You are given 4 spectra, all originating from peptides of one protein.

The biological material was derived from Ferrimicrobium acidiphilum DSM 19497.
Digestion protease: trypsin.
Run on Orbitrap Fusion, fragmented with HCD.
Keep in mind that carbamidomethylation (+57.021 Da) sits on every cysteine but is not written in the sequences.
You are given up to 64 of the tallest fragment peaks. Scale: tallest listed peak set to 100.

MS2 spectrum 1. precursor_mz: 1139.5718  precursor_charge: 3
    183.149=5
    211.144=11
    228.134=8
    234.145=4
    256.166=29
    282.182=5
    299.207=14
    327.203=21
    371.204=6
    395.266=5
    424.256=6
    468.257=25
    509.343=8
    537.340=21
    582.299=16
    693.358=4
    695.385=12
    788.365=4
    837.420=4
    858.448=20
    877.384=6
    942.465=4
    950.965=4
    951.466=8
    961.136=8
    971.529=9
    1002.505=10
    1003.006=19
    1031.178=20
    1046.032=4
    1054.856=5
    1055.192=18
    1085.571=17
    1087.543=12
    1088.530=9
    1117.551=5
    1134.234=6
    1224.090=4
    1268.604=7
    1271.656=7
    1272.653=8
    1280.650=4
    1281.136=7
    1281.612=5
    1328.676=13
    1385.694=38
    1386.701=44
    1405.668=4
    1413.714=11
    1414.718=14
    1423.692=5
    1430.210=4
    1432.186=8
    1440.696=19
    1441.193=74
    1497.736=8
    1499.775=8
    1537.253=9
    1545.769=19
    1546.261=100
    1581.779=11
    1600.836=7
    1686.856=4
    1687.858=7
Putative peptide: VGVAPLPTFSGHSYPGYSTIGGWNLYINPHSK, probability 0.99
Interpreted peaks: 1386.701 [y12 M+1] | 1385.694 [y12] | 256.166 [b3] | 468.257 [y4] | 327.203 [b4] | 537.340 [b6] | 858.448 [y7] | 1003.006 [y18^2+ M+1] | 1545.769 [y28^2+] | 1440.696 [y26^2+] | 1085.571 [y9] | 582.299 [y5] | 299.207 [a4] | 1414.718 [b14 M+1] | 1328.676 [y11] | 1087.543 [y30^3+] | 695.385 [y6] | 1413.714 [b14] | 1002.505 [y18^2+] | 971.529 [y8] | 1537.253 [y28-NH3^2+] | 951.466 [b19-H2O^2+ M+1] | 1432.186 [y26-NH3^2+] | 509.343 [a6] | 228.134 [internal-GVA] | 1272.653 [y10 M+1] | 1687.858 [y15 M+1] | 1271.656 [y10] | 424.256 [b5] | 371.204 [y3] | 282.182 [internal-APL] | 1686.856 [y15] | 950.965 [b19-H2O^2+] | 234.145 [y2] | 693.358 [y12^2+]

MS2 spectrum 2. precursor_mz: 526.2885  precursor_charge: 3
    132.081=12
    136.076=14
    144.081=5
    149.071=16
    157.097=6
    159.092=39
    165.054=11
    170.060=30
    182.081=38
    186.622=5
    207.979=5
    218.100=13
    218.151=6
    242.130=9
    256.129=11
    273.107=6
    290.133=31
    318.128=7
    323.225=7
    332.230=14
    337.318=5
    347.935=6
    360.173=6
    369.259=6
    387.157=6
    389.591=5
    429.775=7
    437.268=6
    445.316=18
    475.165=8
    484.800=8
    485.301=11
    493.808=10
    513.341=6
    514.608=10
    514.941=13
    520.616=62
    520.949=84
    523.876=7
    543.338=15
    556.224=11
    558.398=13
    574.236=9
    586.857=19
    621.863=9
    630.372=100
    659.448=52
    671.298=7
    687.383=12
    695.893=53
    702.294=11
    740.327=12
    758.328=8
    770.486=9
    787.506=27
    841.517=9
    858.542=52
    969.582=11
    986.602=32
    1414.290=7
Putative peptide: WMSSVQAQTILGKK, probability 0.99
Interpreted peaks: 630.372 [y12^2+] | 520.949 [precursor-NH3^3+ M+1] | 520.616 [precursor-NH3^3+] | 695.893 [y13^2+] | 858.542 [y8] | 659.448 [y6] | 159.092 [Imm-W] | 986.602 [y9] | 290.133 [a2] | 787.506 [y7] | 586.857 [y11^2+] | 445.316 [y4] | 543.338 [y10^2+] | 332.230 [y3] | 558.398 [y5] | 687.383 [y13-NH3^2+] | 702.294 [b6-NH3] | 969.582 [y9-NH3] | 493.808 [y9^2+] | 841.517 [y8-NH3] | 621.863 [y12-NH3^2+] | 770.486 [y7-NH3] | 484.800 [y9-H2O^2+] | 318.128 [b2] | 429.775 [y8^2+]

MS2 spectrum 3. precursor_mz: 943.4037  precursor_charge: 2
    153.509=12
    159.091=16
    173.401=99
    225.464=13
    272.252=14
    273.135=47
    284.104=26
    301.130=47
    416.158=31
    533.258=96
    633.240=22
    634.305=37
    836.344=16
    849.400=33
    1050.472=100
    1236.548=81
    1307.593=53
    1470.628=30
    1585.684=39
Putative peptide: NWDYAWSNSQTPSDSK, probability 0.99
Interpreted peaks: 1050.472 [y10] | 533.258 [y5] | 1236.548 [y11] | 1307.593 [y12] | 273.135 [a2] | 301.130 [b2] | 1585.684 [y14] | 634.305 [y6] | 849.400 [y8] | 416.158 [b3] | 284.104 [b2-NH3] | 633.240 [b5-NH3] | 836.344 [b6] | 159.091 [Imm-W]

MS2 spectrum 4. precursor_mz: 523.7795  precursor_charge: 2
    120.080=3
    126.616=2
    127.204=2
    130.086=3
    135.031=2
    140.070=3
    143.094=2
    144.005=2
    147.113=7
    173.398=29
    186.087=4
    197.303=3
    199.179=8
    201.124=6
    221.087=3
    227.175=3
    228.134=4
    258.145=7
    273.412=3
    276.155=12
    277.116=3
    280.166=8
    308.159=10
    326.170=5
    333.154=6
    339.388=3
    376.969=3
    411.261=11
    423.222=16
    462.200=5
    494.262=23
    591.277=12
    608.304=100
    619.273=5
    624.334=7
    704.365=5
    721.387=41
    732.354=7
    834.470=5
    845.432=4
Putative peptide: [-17.0265]-QTLINAFEK, probability 0.99
Interpreted peaks: 608.304 [y5] | 721.387 [y6] | 494.262 [y4] | 423.222 [y3] | 276.155 [y2] | 591.277 [y5-NH3] | 308.159 [b3-H2O] | 199.179 [internal-LI-CO] | 624.334 [b6] | 147.113 [y1] | 258.145 [y2-H2O] | 333.154 [internal-NAF] | 326.170 [b3] | 704.365 [y6-NH3] | 834.470 [y7] | 462.200 [internal-NAFE] | 228.134 [internal-IN] | 186.087 [internal-NA] | 130.086 [y1-NH3] | 277.116 [internal-FE] | 120.080 [Imm-F] | 227.175 [internal-LI]

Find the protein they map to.
Putative ABC transporter-binding protein (FEAC_27220, A0A0D8FQH5).

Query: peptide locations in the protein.
QTLINAFEK (66-74), NWDYAWSNSQTPSDSK (288-303), VGVAPLPTFSGHSYPGYSTIGGWNLYINPHSK (308-339), WMSSVQAQTILGKK (350-363).

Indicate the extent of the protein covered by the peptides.
16% (71 of 445 residues).